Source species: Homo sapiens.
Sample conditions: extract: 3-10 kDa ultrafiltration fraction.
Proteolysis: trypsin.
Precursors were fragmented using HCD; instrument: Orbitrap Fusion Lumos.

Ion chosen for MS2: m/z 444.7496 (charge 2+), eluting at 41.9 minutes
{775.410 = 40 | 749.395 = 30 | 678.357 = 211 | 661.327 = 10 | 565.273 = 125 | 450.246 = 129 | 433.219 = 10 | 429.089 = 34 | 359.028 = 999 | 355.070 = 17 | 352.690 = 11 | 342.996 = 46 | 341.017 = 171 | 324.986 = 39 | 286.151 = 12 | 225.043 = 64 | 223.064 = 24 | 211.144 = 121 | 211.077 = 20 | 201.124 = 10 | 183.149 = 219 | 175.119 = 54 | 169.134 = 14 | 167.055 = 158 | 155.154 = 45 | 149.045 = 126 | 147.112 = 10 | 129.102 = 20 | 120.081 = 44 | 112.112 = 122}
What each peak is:
112.112	a1
120.081	imm F
175.119	y1
183.149	a2
211.144	b2
286.151	y2-NH3
433.219	y3-NH3
450.246	y3
565.273	y4
661.327	y5-NH3
678.357	y5
749.395	y6
Proposed peptide: [+26.0157]-IALDFQR, medium, 80%; none of these, very low, 20%
Measured neutral mass: 887.485 Da